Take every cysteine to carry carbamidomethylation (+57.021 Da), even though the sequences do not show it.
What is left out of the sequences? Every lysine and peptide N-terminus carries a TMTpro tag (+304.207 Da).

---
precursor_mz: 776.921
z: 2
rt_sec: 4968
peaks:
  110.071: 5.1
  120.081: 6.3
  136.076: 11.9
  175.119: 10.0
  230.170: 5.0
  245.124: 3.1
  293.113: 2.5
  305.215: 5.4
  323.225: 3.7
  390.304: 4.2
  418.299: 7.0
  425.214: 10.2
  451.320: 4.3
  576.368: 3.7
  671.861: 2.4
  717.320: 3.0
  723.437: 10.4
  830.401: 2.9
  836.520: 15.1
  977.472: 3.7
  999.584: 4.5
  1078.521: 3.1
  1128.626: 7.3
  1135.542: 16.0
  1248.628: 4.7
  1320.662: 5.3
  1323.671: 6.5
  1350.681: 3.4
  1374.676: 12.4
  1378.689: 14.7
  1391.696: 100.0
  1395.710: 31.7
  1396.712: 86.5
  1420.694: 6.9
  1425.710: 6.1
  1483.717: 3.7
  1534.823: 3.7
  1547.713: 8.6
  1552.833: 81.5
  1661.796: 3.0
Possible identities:
#1 LGTFLYEYSR - 99%
Theoretical neutral mass: 1551.8258 Da | Share of listed intensity explained: 40% | Bond coverage: 8 of 9 | Organism: Rattus norvegicus | Precursor neutral mass: 1551.827 Da | Residues the ladder does not order: Y8-S9
Interpreted peaks: 120.08 is Imm-F, 136.08 is Imm-Y, 175.12 is y1, 245.12 is y2-NH3, 305.22 is cleaved tag, 390.30 is a1, 418.30 is b1, 425.21 is y3, 576.37 is b3, 717.32 is y5, 723.44 is b4, 830.40 is y6, 836.52 is b5, 977.47 is y7, 999.58 is b6, 1078.52 is y8, 1128.63 is b7, 1135.54 is y9, 1552.83 is parent

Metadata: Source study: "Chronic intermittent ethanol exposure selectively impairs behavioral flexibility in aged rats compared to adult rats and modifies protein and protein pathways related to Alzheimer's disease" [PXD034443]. Organism: Rattus norvegicus. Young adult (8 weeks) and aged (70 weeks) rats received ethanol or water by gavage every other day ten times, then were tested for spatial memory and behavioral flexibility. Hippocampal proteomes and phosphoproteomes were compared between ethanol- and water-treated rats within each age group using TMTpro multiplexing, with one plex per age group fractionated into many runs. Recorded for this sample: material: hippocampus; time: young adult (8 weeks old at start); tmt mix: ethanol gavage and water gavage rats; fraction: 15. Digestion was done with trypsin. The instrument in this experiment was Q Exactive HF.